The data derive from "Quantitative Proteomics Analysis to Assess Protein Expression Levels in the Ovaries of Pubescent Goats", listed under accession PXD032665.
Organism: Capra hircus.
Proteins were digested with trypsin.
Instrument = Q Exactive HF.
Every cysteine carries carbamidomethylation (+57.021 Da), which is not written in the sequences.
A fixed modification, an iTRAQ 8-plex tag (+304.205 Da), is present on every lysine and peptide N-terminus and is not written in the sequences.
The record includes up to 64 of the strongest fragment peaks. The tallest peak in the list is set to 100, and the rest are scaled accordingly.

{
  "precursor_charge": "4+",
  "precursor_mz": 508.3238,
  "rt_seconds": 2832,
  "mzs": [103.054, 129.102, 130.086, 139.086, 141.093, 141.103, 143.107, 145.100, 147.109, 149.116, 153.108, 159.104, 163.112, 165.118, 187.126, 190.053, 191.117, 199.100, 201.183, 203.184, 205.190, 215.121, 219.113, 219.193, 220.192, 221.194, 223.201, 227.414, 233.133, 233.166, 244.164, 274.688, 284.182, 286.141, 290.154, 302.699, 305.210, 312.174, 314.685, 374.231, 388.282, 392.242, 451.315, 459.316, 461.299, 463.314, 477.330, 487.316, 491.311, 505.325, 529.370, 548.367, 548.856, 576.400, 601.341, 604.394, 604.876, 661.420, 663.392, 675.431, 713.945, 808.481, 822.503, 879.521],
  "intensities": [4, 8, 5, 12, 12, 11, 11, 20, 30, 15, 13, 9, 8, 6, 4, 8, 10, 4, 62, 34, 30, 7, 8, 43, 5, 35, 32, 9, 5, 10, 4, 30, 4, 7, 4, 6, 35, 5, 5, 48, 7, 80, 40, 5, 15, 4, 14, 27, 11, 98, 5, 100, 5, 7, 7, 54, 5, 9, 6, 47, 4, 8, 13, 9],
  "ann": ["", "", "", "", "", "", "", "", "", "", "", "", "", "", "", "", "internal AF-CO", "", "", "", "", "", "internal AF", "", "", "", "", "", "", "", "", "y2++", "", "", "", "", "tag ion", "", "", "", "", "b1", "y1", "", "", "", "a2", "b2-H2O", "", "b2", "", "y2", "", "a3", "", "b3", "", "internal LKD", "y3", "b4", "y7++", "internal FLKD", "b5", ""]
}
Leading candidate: SIVAFLKDPK (99%)
Modifications: only the fixed ones; Elemental formula: C74[13C]21H160N21[15N]3O23; Theoretical neutral mass: 2029.2704 Da; Mass error: -2.1 ppm; Explained intensity: 49%; Bonds covered: 8 of 9; Order not shown by the fragments: L6-K7